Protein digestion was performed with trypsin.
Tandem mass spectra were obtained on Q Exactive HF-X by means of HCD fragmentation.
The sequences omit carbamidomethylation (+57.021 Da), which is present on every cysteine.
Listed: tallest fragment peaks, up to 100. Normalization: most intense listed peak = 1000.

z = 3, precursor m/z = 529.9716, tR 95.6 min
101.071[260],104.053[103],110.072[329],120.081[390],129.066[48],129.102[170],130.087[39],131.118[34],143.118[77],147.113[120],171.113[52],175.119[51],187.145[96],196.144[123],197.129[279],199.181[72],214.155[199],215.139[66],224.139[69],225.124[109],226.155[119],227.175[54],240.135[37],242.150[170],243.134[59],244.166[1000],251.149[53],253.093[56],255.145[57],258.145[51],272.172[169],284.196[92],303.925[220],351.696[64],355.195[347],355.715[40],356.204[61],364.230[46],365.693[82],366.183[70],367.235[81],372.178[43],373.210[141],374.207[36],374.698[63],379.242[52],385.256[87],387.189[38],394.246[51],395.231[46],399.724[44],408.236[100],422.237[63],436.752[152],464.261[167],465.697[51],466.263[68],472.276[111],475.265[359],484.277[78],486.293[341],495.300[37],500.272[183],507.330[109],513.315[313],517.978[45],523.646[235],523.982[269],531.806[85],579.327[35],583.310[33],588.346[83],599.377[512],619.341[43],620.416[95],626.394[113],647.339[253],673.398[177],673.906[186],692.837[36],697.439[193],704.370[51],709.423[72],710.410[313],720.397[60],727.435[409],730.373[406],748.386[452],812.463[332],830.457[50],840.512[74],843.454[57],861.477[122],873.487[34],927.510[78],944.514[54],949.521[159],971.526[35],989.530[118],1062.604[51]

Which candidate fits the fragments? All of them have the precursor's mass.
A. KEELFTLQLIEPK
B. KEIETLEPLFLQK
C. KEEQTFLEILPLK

A (KEELFTLQLIEPK). A count of matched b and y ions gives 15 for A, 4 for B and 3 for C.

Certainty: 0.99
Identified fragments: 244.166 = y2 | 599.377 = y5 | 748.386 = b6 | 727.435 = y6 | 730.373 = b6-H2O | 120.081 = imm F | 355.195 = y3-H2O | 486.293 = y4 | 710.410 = y6-NH3 | 197.129 = int. TL-H2O | 101.071 = imm Q | 647.339 = b5 | 214.155 = int. LQ-CO | 500.272 = b4 | 129.102 = y1-H2O | 242.150 = int. LQ | 373.210 = y3 | 861.477 = b7 | 147.113 = y1 | 226.155 = y2-H2O | 989.530 = b8 | 472.276 = a4 | 225.124 = int. EL-H2O | 187.145 = int. TL-CO | 365.693 = b6-H2O++ | 484.277 = int. QLIE | 840.512 = y7 | 709.423 = y6-H2O | 199.181 = int. LI-CO | 366.183 = b6-NH3++ | 215.139 = int. TL | 374.698 = b6++ | 422.237 = b7-H2O++ | 720.397 = a6 | 243.134 = int. EL | 843.454 = b7-H2O | 227.175 = int. LI | 258.145 = b2 | 619.341 = a5 | 372.178 = int. EEL | 130.087 = y1-NH3 | 387.189 = b3 | 240.135 = b2-H2O | 971.526 = b8-H2O